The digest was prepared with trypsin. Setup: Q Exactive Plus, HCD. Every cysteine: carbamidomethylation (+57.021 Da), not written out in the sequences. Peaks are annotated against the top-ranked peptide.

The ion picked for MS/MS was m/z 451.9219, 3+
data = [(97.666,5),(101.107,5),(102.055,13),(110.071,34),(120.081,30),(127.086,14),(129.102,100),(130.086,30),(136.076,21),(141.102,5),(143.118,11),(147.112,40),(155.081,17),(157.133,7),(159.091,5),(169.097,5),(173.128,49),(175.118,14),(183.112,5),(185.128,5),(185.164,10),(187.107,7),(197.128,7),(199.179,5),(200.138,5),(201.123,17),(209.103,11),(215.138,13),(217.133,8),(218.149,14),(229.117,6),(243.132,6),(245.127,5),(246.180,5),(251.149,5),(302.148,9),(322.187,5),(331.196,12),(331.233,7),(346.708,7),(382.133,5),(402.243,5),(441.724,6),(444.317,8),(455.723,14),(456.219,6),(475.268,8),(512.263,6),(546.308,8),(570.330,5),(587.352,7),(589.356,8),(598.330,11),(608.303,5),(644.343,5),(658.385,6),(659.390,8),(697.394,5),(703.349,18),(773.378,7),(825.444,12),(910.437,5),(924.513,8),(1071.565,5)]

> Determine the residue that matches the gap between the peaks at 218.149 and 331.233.
For a gap of 113.084, the match is leucine or isoleucine (L/I), with residue mass 113.084.

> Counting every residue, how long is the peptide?
12 amino acid residues.

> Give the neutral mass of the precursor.
Taking the proton mass 1.00728 off the m/z and then multiplying by 3 gives 1352.744 Da.

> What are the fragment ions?
* 147.112 = y_1
* 218.149 = y_2
* 331.233 = y_3
* 444.317 = y_4
* 825.444 = y_7
* 924.513 = y_8
* 644.343 = b_6
* 773.378 = b_7
* 910.437 = b_8
* 455.723 = b_8^2+
* 512.263 = b_9^2+
* 129.102 = y_1-H2O
* 130.086 = y_1-NH3
* 200.138 = y_2-H2O
* 201.123 = y_2-NH3
* 346.708 = y_6-H2O^2+
* 169.097 = b_2-NH3
* 101.107 = a_1
* 302.148 = internal-GPF
* 382.133 = internal-DEH
* 102.055 = immonium E
* 110.071 = immonium H
* 120.081 = immonium F

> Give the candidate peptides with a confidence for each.
KGPFVDEHLLAK [99%]

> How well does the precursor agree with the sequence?
Calculated m/z: 451.9224; error: -1.0 ppm.